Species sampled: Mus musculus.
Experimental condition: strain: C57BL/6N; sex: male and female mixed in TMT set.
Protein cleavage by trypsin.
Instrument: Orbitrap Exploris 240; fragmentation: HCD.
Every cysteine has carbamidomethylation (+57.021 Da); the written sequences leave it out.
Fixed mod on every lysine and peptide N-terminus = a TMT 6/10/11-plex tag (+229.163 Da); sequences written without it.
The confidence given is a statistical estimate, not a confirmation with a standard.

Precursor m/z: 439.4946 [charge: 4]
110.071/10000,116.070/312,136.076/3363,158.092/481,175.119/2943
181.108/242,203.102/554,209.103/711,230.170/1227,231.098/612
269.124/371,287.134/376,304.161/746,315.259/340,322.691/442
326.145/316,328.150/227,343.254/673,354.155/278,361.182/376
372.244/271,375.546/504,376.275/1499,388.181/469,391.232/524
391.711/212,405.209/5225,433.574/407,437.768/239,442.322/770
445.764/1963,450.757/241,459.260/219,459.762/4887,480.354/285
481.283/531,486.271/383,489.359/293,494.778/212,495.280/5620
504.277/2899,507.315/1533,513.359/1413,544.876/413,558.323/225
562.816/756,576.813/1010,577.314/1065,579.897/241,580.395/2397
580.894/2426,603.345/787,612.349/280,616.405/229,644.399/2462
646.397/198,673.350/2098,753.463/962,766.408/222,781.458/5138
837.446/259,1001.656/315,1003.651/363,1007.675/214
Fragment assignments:
- 175.119: y1 +R
- 304.161: y2 +E
- 405.209: y3 +T
- 504.277: y4 +V
- 603.345: y5 +V
- 766.408: y6 +Y
- 837.446: y7 +A
- 343.254: b1 +L
- 442.322: b2 +V
- 513.359: b3 +A
- 644.399: b4 +M
- 781.458: b5 +H
- 391.232: b5^2
- 459.762: b6^2 +H
- 495.280: b7^2 +A
- 576.813: b8^2 +Y
- 158.092: y1-NH3
- 287.134: y2-NH3
- 388.181: y3-NH3
- 486.271: y4-H2O
- 450.757: b6-H2O^2
- 315.259: a1
- 616.405: a4
- 753.463: a5
- 181.108: HA-CO internal
- 203.102: TE-CO internal
- 209.103: HA internal
- 231.098: TE internal
- 110.071: imm(H)
- 136.076: imm(Y)
- 230.170: cleaved tag
- 577.314: b8^2 isotope
Top hit: LVAMHHAYVVTER
Confidence in the match: 99%
Other candidates: -
Modifications: only the fixed ones
Formula: C76[13C]4H128N21[15N]O20S
Error: -0.4 ppm
Share of listed intensity explained: 74%
Bond coverage: 12 of 12
From protein: Sarcosine dehydrogenase, mitochondrial (Sardh, Q99LB7)
Organism: Mus musculus
Observed mass: 1753.949 Da
Peptide ends: one end was not made by the enzyme
Order not fixed by the main ion series: none